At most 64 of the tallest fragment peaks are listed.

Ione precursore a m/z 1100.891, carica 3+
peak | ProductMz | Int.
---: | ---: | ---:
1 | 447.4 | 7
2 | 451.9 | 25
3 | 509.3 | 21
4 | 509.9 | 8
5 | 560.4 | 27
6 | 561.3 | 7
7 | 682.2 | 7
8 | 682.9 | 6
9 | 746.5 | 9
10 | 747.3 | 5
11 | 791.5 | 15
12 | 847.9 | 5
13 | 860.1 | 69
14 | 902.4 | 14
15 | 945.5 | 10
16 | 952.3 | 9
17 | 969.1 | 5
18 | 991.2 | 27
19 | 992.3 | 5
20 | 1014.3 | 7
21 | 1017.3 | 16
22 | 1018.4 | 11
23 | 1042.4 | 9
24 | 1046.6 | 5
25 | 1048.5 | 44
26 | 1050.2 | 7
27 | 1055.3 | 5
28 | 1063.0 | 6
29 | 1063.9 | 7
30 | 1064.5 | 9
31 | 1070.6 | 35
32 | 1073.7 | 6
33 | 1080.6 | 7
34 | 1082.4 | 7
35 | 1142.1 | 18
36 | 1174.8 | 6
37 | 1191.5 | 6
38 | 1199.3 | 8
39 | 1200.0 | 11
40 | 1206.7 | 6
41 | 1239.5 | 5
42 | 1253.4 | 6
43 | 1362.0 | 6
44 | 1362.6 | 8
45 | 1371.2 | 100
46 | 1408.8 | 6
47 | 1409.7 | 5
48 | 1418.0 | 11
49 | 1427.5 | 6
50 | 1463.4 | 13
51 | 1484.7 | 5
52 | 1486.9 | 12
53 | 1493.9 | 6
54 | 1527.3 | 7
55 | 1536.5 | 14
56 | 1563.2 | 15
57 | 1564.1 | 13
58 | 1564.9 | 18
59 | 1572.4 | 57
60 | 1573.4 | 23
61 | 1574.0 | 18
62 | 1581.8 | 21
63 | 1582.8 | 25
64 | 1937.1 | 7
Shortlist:
#1 (tmt)-VHK(tmt)EC(cam)C(cam)HGDLLEC(cam)ADDRADLAK(tmt) picked at isotope +1 [0.65]
Neutral mass: 3299.651 Da (M+1 peak)
Identified fragments:
- y(2), 447.4
- y(3), 560.4
- y(5), 746.5
- y(6), 902.4
- y(6)++, 451.9
- y(7), 1017.3
- y(7)++, 509.3
- y(10)++, 682.2
- y(13)++, 860.1
- y(16)++, 1014.3
- y(18)++, 1174.8
- y(19)++, 1239.5
- y(20)+++, 945.5
- y(21)+++, 991.2
- b(9), 1581.8
- b(9)++, 791.5
- b(10)++, 847.9
- b(12), 1937.1
- b(12)++, 969.1
- b(15)++, 1142.1
- b(16)++, 1200.0
- y(20)-H2O++, 1408.8
- y(20)++ or b(20)-H2O++, 1418.0
- y(3) iso1, 561.3
- y(5) iso1, 747.3
- y(7) iso1, 1018.4
- b(9) iso1, 1582.8

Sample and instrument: The sample derives from Homo sapiens. The sample: run type: fraction series; material: hiPSC-derived pancreatic endocrine cells and adult pancreatic islets (mixed in TMT pool); extract: basic pH reversed-phase peptide fraction. The protease used was trypsin. Spectra were recorded on Orbitrap Fusion using CID fragmentation. The fragment scans are low resolution (about ±0.5 m/z).